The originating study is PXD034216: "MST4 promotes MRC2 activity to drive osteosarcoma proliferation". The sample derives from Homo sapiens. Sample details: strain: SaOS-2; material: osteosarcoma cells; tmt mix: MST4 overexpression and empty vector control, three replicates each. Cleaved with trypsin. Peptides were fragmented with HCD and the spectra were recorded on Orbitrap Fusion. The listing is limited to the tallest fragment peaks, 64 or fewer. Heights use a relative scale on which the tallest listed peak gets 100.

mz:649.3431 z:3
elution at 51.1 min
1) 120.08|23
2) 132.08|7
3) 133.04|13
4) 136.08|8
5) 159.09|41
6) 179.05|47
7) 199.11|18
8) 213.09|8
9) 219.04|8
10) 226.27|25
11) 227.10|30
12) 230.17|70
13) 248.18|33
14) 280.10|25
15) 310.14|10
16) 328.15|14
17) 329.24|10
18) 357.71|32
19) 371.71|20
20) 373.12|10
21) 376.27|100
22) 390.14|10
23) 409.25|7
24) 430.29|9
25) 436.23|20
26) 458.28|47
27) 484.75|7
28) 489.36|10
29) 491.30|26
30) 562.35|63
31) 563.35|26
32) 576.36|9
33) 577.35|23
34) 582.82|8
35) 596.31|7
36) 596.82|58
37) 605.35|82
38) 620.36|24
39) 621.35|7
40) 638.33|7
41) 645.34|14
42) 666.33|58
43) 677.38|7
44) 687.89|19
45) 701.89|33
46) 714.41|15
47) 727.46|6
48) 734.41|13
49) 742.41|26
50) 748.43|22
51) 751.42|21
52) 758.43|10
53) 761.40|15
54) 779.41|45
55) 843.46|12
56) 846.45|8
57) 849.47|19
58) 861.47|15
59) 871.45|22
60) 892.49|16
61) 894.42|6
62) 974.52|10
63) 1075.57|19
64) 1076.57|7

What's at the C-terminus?
Lysine, i.e. K.

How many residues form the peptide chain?
Length: 11 residues.

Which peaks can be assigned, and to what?
Imm-F 120.08, Imm-W 159.09, intact tag 230.17, internal PET-H2O 310.14, internal PET 328.15, b1 329.24, b4++ 371.71, y1 376.27, a2 430.29, b5++ 436.23, b2 458.28, b6++ 484.75, y2 562.35, a3 577.35, b3 605.35, a4 714.41, b4 742.41, y3 748.43, a5 843.46, y4 849.47, b5 871.45, y6 1075.57

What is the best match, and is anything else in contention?
[TMT6plex]-VEFHEPETWWK[TMT6plex], 99%